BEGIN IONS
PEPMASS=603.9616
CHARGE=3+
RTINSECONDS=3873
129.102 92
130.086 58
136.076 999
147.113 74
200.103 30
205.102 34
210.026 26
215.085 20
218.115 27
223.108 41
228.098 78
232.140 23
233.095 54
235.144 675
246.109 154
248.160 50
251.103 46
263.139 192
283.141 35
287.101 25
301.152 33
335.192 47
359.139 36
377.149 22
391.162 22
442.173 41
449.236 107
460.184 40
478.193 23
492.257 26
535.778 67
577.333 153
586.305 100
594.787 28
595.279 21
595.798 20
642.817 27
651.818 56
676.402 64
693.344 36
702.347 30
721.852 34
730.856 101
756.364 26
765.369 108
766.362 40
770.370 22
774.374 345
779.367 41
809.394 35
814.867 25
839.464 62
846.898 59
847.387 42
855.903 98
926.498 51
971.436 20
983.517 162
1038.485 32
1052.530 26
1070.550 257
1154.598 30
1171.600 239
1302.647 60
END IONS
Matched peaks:
y(1)-H2O+	129.102
y(1)-NH3+	130.086
Y immonium	136.076
y(1)+	147.113
int(TM-CO)	205.102
int(TM-H2O)	215.085
int(YS-CO)	223.108
int(SGT-H2O)	228.098
int(TM)	233.095
a(2)+	235.144
int(SGT)	246.109
y(2)+	248.160
int(YS)	251.103
b(2)+	263.139
y(3)+	335.192
int(SGTM)	377.149
y(4)+	449.236
y(9)++	492.257
y(10)++	535.778
y(5)+	577.333
y(11)++	586.305
y(12)-H2O++	642.817
y(12)++	651.818
y(6)+	676.402
y(13)-H2O++	693.344
y(13)++	702.347
y(14)-H2O++	721.852
y(14)++	730.856
y(15)-H2O++	765.369
y(15)++	774.374
y(7)+	839.464
y(16)-H2O++	846.898
y(16)-NH3++	847.387
y(16)++	855.903
y(8)+	926.498
y(9)+	983.517
y(10)-H2O+	1052.530
y(10)+	1070.550
y(11)+	1171.600
y(12)+	1302.647
Peptide call: VYSGTMTSGSYVKNSTK (99%)
Theoretical neutral mass: 1808.8615 Da | Precursor error: +0.8 ppm | Share of listed intensity explained: 88% | Bonds covered: 16 of 16 | Observed mass: 1808.863 Da

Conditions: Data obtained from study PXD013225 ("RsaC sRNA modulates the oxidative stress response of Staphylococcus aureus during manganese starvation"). The sample was taken from Staphylococcus aureus. Conditions of this sample: material: cytoplasmic proteins; method: label-free nanoLC-MS/MS. The digest was prepared with trypsin.